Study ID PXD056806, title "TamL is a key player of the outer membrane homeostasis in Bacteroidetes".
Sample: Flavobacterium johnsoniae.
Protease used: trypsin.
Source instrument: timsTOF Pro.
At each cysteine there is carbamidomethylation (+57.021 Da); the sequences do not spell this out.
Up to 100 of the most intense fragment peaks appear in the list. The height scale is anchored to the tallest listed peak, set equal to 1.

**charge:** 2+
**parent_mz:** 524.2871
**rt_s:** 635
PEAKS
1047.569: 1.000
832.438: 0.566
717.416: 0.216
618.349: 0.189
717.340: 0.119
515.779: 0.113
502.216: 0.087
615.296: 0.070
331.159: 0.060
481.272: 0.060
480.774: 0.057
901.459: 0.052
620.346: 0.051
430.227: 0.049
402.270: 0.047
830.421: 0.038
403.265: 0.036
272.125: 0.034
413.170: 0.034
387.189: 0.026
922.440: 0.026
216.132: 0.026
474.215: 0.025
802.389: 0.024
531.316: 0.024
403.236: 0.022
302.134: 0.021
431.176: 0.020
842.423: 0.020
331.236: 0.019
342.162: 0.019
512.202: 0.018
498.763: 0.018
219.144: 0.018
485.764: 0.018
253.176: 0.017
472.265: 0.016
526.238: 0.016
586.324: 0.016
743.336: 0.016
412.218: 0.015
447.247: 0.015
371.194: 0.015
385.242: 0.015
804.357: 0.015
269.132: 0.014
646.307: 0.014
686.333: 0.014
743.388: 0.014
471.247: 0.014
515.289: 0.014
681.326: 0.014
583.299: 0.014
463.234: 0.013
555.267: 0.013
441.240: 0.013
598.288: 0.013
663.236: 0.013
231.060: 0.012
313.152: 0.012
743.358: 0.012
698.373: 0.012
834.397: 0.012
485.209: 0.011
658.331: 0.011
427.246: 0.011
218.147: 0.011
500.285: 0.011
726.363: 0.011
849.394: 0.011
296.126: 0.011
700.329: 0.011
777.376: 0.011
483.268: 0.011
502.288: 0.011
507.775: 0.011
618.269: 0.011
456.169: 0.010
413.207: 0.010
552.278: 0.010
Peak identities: 218.147: y2+ +AK, 331.236: y3+ +I, 402.270: y4+ +A, 531.316: y5+ +E, 618.349: y6+ +S, 717.416: y7+ +V, 832.438: y8+ +D, 480.774: y9++ +K, 216.132: b2+ +SK, 331.159: b3+ +D, 430.227: b4+ +V, 646.307: b6+ +SE, 717.340: b7+ +A, 830.421: b8+ +I, 901.459: b9+ +A, 385.242: y4-NH3+, 472.265: y9-NH3++, 313.152: b3-H2O+, 412.218: b4-H2O+, 413.207: b4-NH3+, 515.289: prec-H2O++, 515.779: prec-NH3++, 1047.569: prec+, 302.134: int DVS, 387.189: int VSEA, 431.176: int DVSE, 481.272: y9++ iso1
Peptide matches:
1) SKDVSEAIAK: 99%
Precursor mass error: -1.1 ppm
Bonds covered: 9 of 9